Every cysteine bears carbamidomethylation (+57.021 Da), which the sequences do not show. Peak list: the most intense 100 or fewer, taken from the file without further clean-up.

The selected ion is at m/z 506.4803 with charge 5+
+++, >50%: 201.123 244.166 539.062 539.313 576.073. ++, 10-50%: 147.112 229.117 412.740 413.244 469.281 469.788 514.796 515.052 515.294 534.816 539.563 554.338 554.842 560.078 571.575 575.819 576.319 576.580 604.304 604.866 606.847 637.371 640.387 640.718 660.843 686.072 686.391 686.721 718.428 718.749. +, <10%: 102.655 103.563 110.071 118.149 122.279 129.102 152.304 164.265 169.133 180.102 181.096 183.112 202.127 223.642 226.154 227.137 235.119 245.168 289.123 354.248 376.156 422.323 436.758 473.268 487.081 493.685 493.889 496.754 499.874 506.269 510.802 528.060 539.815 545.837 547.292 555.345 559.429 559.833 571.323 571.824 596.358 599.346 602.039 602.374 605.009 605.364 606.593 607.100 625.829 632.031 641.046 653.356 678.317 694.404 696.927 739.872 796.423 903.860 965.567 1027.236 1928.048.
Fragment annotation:
| m/z | ion |
|---|---|
| 147.11 | y(1) +K |
| 244.17 | y(2) +P |
| 412.74 | y(7)++ |
| 469.28 | y(8)++ +L |
| 554.34 | y(10)++ +GL |
| 604.87 | y(11)++ +T |
| 696.93 | y(13)++ +AL |
| 602.04 | y(17)+++ |
| 640.39 | y(18)+++ +D |
| 686.07 | y(19)+++ +H |
| 718.43 | y(20)+++ +P |
| 229.12 | b(2) +DL |
| 376.16 | b(3) +M(+15.99) |
| 604.30 | b(11)++ |
| 660.84 | b(12)++ +L |
| 739.87 | b(14)++ +TG |
| 796.42 | b(15)++ +L |
| 129.10 | y(1)-H2O |
| 226.15 | y(2)-H2O |
| 227.14 | y(2)-NH3 |
| 596.36 | y(11)-NH3++ |
| 201.12 | a(2) |
| 493.69 | precursor-CH4SO^5 |
| 110.07 | imm H |
| 202.13 | a(2) isotope |
| 245.17 | y(2) isotope |
| 413.24 | y(7)++ isotope |
| 469.79 | y(8)++ isotope |
| 493.89 | precursor-CH4SO^5 isotope |
| 554.84 | y(10)++ isotope |
| 555.35 | y(10)++ 2nd isotope |
| 602.37 | y(17)+++ isotope |
| 605.36 | y(11)++ isotope |
| 640.72 | y(18)+++ isotope |
Candidate sequences:
  DLM(+15.99)PHDLARAALTGLLHRTSVPK (99%)
Mods: oxidation on M3
Chemical formula: C110H186N34O32S
Calculated monoisotopic mass: 2527.3693 Da
Bond coverage: 14 of 22
Protein's organism: Homo sapiens
Measured neutral mass: 2527.365 Da
Order not shown by the fragments: D1-L2, L7-A10, H17-V21

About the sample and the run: The biological material was derived from Homo sapiens. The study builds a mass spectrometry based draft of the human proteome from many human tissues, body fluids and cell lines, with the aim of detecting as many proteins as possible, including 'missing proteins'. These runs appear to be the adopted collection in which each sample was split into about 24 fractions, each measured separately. Proteolysis was carried out with trypsin. Fragmentation = HCD.